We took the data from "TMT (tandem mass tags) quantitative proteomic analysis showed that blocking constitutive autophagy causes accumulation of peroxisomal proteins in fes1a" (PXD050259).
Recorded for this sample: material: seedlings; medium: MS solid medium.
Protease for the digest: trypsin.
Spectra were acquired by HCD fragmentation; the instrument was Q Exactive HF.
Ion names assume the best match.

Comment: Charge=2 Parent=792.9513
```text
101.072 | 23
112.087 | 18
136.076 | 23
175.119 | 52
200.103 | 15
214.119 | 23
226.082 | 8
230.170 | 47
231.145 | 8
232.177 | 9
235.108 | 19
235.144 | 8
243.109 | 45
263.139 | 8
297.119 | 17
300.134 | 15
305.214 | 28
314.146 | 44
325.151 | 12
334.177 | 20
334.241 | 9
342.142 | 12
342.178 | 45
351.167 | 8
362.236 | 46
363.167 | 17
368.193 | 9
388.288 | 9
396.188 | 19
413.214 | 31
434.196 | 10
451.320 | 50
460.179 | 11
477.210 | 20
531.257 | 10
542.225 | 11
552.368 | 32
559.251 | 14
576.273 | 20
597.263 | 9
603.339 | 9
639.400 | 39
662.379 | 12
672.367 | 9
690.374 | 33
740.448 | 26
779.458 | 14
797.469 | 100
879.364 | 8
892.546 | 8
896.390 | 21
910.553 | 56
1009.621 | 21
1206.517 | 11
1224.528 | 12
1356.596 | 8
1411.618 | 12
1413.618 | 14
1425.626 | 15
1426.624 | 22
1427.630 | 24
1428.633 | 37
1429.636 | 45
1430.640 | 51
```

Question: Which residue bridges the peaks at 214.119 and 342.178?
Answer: The interval measures 128.059 and matches glutamine (Q), residue mass 128.059.

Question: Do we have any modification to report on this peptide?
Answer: Yes. Modification entry: a TMTpro tag on K12.

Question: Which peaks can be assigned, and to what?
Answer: 797.47 [y5], 910.55 [y6], 451.32 [y1], 342.18 [b3], 314.15 [internal NQA], 639.40 [y3], 552.37 [y2], 413.21 [b4], 305.21 [intact tag], 740.45 [y4], 101.07 [Imm-Q], 136.08 [Imm-Y], 214.12 [b2], 1009.62 [y7], 477.21 [internal NQAY], 334.18 [internal AYV], 576.27 [b5], 396.19 [b4-NH3], 363.17 [internal QAY], 559.25 [b5-NH3], 779.46 [y5-H2O], 325.15 [b3-NH3], 892.55 [y6-H2O]

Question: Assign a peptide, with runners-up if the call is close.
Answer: VNQAYVIGTSTK[+304.2071] [99%]

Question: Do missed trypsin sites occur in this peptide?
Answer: No site was missed.

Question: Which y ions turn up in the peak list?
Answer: y1, y2, y3, y4, y5, y6 and y7.

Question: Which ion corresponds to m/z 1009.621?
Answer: The annotation at m/z 1009.621 is y7, which stands for the last 7 residues (VIGTSTK), charge 1+.